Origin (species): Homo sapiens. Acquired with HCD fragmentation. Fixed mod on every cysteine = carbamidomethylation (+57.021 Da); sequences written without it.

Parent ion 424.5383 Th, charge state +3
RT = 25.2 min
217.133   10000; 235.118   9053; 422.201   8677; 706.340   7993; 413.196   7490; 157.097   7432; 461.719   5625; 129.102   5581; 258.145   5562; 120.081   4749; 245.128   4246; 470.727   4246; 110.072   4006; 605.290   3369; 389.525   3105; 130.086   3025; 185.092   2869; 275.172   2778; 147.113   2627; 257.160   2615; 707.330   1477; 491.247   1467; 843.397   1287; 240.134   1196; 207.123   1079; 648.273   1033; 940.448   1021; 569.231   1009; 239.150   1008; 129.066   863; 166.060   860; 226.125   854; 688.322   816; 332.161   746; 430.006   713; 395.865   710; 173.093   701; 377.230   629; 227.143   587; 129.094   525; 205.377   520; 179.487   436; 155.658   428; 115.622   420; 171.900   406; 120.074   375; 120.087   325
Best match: SPFPHTNSEQK, very high, 99%
Formula: C55H82N16O19 | Share of listed intensity explained: 86% | Bond coverage: 8 of 10 | Protein's organism: Homo sapiens | Stretches of unproven order: S1-P2, S8-E9
Explained peaks:
  147.113 y1 +K
  275.172 y2 +Q
  491.247 y4 +SE
  605.290 y5 +N
  706.340 y6 +T
  843.397 y7 +H
  422.201 y7 2+
  940.448 y8 +P
  470.727 y8 2+
  185.092 b2 +SP
  332.161 b3 +F
  129.102 y1-H2O
  130.086 y1-NH3
  257.160 y2-H2O
  258.145 y2-NH3
  688.322 y6-H2O
  413.196 y7-H2O 2+
  461.719 y8-H2O 2+
  157.097 a2
  207.123 internal PH-CO
  217.133 internal PF-CO
  235.118 internal PH
  245.128 internal PF
  110.072 imm H
  120.081 imm F